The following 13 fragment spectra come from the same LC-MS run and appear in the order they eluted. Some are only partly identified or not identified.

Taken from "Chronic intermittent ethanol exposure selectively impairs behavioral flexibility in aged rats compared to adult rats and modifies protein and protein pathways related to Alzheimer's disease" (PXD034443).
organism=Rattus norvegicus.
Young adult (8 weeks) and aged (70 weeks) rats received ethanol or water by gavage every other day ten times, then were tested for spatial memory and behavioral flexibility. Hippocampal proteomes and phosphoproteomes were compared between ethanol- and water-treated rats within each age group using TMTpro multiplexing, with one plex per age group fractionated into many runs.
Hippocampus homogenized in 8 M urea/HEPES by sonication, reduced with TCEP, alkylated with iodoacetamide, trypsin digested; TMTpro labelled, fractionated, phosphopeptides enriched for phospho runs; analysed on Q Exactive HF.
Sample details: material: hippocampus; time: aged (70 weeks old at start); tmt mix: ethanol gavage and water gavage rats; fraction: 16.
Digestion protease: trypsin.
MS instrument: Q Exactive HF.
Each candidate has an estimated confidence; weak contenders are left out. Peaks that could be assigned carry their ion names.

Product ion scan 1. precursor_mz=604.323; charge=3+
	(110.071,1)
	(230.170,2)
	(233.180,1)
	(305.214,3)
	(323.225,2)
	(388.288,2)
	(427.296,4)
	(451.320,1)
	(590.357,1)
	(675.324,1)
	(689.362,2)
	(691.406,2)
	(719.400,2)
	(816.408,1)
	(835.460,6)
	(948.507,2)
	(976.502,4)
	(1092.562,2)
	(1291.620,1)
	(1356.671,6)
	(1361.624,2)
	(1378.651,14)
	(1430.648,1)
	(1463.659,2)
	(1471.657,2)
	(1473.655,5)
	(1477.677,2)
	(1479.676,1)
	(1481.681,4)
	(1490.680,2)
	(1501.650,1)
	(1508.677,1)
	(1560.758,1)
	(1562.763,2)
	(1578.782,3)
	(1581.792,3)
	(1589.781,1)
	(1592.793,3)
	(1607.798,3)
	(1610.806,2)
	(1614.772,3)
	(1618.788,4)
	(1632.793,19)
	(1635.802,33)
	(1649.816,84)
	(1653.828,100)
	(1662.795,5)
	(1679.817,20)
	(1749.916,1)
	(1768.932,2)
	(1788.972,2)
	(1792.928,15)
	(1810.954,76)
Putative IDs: no confident match
Neutral mass: 1809.947 Da

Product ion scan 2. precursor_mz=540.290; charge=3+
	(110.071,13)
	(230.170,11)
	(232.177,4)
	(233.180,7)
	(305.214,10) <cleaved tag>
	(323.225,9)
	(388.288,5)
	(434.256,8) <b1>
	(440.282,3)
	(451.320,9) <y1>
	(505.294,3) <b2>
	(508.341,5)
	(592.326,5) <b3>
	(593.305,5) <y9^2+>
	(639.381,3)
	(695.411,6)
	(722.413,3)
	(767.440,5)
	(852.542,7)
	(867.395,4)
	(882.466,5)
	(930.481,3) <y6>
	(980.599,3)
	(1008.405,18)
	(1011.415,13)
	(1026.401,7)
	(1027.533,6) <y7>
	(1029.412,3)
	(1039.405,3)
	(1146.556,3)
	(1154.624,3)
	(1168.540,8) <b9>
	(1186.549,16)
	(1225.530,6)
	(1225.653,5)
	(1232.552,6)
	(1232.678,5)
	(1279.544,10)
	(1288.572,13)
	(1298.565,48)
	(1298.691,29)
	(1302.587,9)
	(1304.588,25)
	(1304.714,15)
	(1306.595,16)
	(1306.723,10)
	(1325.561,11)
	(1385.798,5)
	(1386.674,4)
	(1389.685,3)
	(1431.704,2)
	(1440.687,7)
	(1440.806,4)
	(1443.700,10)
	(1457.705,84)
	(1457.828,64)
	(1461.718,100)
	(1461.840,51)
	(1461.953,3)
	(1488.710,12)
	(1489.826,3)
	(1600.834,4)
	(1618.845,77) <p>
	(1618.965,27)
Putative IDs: {"[+304.2071]-EASPPSSADK[+304.2071] and a sodium ion in place of a proton (+21.982 Da), position not fixed by the fragments": "30%"}
Neutral mass: 1617.848 Da

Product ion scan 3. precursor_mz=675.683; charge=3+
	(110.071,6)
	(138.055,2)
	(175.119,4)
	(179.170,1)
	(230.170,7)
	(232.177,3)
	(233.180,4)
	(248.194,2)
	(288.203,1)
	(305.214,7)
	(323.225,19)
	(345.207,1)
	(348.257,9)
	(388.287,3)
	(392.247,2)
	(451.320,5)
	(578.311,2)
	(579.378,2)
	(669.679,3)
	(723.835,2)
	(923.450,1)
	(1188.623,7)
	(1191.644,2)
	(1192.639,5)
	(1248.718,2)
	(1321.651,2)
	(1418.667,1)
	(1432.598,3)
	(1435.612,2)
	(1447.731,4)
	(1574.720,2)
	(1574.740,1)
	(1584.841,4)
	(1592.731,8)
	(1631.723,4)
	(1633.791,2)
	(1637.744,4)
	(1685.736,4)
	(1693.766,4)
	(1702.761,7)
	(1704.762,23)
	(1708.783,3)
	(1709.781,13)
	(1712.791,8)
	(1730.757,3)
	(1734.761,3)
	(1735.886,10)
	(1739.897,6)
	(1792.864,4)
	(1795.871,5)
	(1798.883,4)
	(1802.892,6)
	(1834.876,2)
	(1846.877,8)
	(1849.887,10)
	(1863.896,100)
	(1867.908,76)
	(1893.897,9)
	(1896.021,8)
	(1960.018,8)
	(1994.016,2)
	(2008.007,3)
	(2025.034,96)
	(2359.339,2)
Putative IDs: not identified
Neutral mass: 2024.027 Da

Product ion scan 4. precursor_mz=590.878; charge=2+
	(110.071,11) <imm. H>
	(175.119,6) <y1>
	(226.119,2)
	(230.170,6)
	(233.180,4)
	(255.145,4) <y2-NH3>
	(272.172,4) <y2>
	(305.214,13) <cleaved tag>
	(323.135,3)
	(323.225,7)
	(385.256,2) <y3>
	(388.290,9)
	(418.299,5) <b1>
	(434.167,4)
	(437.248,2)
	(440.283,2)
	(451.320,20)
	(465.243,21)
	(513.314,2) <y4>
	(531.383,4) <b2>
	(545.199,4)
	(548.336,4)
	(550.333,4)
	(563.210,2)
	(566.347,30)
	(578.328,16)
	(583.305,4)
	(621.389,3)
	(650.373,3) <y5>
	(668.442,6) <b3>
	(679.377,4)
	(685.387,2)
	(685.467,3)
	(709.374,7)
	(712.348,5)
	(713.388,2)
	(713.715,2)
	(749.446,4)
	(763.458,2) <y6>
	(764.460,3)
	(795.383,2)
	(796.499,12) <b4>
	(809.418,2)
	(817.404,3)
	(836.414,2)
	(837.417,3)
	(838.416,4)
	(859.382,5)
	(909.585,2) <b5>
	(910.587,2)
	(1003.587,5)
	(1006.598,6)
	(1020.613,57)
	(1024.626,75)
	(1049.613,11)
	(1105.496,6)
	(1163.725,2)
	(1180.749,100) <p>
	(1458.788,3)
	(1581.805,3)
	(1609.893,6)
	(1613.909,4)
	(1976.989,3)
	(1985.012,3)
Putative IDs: {"[+304.2071]-LLHQLPR": "85%"}
Calculated monoisotopic mass: 1179.7413 Da | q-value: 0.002 | Neutral mass: 1179.741 Da | Specificity: one end was not made by the enzyme

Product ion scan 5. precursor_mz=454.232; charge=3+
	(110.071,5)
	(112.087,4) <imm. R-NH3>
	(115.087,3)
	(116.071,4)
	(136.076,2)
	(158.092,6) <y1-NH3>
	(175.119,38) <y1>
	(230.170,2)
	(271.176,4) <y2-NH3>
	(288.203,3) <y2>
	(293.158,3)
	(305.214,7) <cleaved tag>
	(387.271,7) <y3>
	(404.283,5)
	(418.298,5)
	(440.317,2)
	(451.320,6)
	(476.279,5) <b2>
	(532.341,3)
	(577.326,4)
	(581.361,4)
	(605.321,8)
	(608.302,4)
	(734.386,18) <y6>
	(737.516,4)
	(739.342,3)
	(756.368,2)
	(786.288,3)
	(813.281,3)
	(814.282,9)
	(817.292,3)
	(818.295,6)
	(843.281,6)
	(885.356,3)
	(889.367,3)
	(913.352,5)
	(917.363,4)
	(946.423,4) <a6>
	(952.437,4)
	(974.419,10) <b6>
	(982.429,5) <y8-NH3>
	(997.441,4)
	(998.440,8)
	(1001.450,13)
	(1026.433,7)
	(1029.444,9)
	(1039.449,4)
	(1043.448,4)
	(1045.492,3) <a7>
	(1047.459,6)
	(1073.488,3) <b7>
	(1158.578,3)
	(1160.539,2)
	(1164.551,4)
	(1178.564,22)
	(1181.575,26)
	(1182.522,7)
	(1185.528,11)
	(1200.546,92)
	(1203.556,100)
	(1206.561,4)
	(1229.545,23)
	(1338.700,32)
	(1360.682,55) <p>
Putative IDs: {"[+304.2071]-GNEMSEVLR + a sodium ion in place of a proton (+21.982 Da) (site open)": "40%"}
Neutral mass: 1359.674 Da

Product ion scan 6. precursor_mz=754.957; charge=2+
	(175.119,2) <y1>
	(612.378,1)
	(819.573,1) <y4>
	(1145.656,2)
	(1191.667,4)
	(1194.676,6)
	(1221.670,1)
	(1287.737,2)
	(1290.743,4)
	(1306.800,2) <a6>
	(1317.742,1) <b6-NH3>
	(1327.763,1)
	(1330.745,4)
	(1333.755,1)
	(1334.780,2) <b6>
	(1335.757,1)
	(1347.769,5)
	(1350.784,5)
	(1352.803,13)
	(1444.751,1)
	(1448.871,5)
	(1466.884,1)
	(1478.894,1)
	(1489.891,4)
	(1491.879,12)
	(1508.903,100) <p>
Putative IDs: {"[+304.2071]-FSEVLK[+304.2071]R plus a sodium ion in place of a proton (+21.982 Da), site not determined": "40%"}
Neutral mass: 1507.899 Da

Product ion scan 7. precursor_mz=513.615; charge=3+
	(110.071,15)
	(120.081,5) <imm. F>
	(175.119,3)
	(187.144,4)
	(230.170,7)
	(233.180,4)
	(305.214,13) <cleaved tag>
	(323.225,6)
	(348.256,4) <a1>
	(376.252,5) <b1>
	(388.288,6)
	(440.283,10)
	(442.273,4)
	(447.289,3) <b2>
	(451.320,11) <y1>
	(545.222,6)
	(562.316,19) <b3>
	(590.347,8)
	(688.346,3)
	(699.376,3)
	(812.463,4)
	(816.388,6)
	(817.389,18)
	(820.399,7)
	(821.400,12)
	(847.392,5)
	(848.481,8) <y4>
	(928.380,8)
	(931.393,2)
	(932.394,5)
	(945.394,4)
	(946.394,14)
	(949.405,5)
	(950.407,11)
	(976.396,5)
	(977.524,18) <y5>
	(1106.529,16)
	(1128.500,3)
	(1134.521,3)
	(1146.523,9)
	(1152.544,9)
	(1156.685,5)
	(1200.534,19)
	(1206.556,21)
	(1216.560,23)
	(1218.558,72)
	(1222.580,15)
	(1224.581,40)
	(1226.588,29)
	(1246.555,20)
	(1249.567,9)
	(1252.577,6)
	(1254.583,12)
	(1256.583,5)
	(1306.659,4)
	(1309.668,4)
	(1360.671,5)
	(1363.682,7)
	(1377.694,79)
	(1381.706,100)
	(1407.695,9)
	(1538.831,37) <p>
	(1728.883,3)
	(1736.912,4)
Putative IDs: {"[+304.2071]-AADEFVEK[+304.2071] with a sodium ion in place of a proton (+21.982 Da); the site is not settled": "40%"}
Neutral mass: 1537.823 Da

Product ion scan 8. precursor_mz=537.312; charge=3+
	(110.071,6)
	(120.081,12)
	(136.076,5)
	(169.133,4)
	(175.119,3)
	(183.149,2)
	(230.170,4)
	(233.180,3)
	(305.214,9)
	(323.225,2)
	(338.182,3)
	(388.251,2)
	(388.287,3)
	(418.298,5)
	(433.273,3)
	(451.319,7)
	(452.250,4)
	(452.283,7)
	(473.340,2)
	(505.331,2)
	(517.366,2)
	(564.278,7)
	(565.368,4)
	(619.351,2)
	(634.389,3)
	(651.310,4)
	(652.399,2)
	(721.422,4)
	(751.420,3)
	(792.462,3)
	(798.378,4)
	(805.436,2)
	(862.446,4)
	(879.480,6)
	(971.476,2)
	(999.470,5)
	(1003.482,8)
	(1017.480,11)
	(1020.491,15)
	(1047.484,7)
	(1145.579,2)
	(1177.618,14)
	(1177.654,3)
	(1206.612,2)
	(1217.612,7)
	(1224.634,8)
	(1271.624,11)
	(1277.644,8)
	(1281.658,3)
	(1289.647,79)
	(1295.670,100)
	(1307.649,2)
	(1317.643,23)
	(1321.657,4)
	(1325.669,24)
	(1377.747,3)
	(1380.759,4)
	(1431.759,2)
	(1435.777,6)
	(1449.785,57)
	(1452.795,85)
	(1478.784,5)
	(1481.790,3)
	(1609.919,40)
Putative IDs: unknown
Neutral mass: 1608.914 Da

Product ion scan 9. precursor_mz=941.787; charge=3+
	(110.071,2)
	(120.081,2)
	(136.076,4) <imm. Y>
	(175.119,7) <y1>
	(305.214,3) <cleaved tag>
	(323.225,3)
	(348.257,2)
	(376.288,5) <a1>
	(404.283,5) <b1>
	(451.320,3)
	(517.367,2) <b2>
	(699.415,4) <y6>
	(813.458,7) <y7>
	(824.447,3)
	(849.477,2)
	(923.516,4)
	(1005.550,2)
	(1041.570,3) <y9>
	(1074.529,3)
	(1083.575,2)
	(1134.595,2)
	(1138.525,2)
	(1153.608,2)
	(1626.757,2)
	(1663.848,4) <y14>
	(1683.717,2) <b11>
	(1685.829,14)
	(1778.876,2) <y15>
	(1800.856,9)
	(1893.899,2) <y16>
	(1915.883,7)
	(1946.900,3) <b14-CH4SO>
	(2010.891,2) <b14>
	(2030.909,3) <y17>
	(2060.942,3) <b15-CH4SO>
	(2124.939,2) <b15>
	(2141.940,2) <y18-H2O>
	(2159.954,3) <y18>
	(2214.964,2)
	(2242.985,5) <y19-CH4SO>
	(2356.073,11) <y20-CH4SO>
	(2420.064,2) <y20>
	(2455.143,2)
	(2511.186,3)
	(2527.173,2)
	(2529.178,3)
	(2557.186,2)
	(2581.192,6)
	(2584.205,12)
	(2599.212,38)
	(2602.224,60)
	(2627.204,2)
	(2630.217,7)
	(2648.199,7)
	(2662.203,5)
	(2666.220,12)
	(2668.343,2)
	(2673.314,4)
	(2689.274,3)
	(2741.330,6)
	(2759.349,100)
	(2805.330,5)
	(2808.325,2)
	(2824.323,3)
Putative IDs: {"[+304.2071]-VLM[+15.9949]EDDDLYSC[+57.0215]VVENPISQVR and a sodium ion in place of a proton (+21.982 Da), position not fixed by the fragments": "40%"}
Neutral mass: 2822.339 Da

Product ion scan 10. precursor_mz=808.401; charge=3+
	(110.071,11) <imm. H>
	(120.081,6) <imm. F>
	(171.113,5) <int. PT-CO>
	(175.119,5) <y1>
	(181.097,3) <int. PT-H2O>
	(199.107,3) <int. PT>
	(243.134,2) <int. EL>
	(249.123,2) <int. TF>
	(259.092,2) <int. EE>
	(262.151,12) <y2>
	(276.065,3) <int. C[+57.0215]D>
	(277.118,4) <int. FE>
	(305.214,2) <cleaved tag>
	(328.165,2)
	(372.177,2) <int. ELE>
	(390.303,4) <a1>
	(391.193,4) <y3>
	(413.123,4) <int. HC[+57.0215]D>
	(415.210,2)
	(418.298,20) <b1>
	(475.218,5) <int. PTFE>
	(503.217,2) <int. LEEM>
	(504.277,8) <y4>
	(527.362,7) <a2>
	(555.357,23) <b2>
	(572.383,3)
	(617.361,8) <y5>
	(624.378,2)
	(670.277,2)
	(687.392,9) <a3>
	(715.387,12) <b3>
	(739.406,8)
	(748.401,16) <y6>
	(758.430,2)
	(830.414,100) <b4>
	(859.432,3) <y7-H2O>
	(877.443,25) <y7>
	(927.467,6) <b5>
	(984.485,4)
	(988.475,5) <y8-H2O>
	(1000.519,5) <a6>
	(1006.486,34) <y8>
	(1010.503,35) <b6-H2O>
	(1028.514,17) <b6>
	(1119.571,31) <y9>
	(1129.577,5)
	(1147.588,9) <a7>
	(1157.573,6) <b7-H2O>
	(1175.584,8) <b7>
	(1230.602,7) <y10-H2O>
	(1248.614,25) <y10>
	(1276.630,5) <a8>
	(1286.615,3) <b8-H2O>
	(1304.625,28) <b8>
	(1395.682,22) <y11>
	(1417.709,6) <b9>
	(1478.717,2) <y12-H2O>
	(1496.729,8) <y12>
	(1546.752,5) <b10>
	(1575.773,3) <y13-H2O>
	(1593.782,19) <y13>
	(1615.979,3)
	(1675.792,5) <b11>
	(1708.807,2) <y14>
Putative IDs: {"[+304.2071]-LHC[+57.0215]DPTFELEEMILESR": "99%"}
Calculated monoisotopic mass: 2422.1833 Da | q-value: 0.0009 | Neutral mass: 2422.181 Da

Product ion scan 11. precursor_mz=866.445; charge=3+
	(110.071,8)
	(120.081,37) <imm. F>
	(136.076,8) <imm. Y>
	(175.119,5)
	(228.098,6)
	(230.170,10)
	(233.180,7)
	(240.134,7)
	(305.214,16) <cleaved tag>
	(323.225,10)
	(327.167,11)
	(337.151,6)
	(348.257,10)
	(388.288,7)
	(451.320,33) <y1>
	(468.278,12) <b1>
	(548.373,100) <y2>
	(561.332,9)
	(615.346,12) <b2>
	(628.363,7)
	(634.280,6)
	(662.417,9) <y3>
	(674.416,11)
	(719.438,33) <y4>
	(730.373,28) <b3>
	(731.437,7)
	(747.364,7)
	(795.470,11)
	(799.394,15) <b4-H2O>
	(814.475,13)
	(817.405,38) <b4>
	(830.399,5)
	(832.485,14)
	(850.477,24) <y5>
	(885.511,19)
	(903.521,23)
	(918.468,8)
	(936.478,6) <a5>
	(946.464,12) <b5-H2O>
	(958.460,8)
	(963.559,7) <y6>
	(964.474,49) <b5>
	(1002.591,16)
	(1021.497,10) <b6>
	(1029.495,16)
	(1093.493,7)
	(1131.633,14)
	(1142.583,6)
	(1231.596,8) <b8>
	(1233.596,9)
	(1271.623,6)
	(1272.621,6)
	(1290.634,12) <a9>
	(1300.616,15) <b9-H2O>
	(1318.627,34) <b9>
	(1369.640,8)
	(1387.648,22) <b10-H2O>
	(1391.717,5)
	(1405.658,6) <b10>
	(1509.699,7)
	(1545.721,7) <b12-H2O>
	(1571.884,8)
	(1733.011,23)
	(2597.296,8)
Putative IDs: {"[+304.2071]-YFDSFGD[-18.0106]LSSASAIMGNPK[+304.2071]": "65%", "[+304.2071]-YFDSFGDLS[-18.0106]SASAIMGNPK[+304.2071]": "20%"}
Neutral mass: 2596.313 Da

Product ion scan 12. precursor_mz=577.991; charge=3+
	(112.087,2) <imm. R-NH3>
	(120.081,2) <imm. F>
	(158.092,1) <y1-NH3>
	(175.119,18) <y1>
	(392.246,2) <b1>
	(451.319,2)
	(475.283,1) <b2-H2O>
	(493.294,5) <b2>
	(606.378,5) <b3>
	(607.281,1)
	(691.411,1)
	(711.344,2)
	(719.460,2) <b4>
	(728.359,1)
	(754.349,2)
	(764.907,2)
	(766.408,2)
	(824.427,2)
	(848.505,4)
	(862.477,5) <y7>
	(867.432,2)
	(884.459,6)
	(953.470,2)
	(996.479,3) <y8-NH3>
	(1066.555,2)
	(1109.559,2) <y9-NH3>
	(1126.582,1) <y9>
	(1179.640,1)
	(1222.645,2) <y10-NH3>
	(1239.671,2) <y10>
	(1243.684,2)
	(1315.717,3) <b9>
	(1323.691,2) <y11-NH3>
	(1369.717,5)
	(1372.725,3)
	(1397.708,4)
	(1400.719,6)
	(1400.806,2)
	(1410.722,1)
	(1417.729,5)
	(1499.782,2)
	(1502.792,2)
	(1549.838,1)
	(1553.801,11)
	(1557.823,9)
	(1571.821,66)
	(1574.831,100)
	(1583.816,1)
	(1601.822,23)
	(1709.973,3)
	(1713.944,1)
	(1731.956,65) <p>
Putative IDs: {"[+304.2071]-STLLELFGQIER and a sodium ion in place of a proton (+21.982 Da), position not fixed by the fragments": "90%"}
Neutral mass: 1730.951 Da

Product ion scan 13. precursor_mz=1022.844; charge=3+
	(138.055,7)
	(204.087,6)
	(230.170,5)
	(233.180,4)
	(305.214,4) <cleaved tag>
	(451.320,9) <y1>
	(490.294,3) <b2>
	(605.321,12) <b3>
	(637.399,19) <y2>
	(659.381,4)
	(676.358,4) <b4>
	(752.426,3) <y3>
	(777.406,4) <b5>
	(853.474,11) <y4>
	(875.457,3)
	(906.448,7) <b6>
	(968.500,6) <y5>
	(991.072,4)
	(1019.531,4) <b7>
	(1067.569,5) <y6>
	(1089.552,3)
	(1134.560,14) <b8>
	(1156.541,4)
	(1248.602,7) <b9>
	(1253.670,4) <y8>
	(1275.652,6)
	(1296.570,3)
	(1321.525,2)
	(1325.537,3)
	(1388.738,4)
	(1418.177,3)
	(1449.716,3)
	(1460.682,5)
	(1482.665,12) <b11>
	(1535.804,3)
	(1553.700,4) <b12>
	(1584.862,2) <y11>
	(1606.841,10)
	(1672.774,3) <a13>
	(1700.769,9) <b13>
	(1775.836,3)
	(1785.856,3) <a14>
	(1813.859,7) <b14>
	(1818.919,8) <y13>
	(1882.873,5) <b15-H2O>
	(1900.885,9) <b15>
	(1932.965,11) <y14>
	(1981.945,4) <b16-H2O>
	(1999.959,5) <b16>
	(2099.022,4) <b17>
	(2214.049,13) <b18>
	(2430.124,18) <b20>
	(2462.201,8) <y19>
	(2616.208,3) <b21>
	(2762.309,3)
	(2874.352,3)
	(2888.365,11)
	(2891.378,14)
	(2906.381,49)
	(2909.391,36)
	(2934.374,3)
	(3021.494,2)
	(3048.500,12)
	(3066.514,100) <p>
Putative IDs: {"[+304.2071]-GQDATELDNPDAFLSVVDTDWK[+304.2071] plus a sodium ion in place of a proton (+21.982 Da), site not determined": "90%"}
Neutral mass: 3065.510 Da